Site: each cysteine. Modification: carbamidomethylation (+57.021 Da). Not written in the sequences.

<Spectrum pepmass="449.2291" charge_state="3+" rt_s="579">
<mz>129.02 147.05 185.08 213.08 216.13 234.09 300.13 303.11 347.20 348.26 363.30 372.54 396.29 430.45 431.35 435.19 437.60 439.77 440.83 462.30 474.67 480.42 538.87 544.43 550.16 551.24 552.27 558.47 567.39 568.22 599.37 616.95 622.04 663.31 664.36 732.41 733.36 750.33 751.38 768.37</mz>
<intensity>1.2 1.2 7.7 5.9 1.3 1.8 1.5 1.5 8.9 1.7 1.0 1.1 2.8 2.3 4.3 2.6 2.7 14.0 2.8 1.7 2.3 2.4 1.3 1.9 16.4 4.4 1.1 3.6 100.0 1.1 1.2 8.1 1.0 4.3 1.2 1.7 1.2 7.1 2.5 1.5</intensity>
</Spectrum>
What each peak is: y8++ 474.67, y10++ 567.39, y11++ 616.95, b2+ 213.08, y10-H2O++ 558.47, a2+ 185.08
Leading candidate: LVGQTEDENGKR - 90%
Elemental formula: C54H92N18O22
Matched intensity: 55%
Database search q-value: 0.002
Source protein: Probable glycine dehydrogenase (decarboxylating) subunit 1 (gcvPA, P54376)
Location: 295-306
Organism: Bacillus subtilis
Measured neutral mass: 1344.665 Da
Stretches of unproven order: G3-Q4, T5-R12

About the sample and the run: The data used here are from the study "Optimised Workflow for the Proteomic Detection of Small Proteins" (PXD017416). Sample source (organism): Bacillus subtilis subsp. subtilis str. 168. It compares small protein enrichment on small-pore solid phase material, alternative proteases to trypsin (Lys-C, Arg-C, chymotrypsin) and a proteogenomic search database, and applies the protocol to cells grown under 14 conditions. Sample conditions: strain: 168 trp+; material: cells (intracellular proteins); extract: Arg-C digest; method: LTQ Orbitrap Elite, CID. Digest: trypsin. The method of fragmentation was CID. The fragment scans are low resolution (about ±0.5 m/z).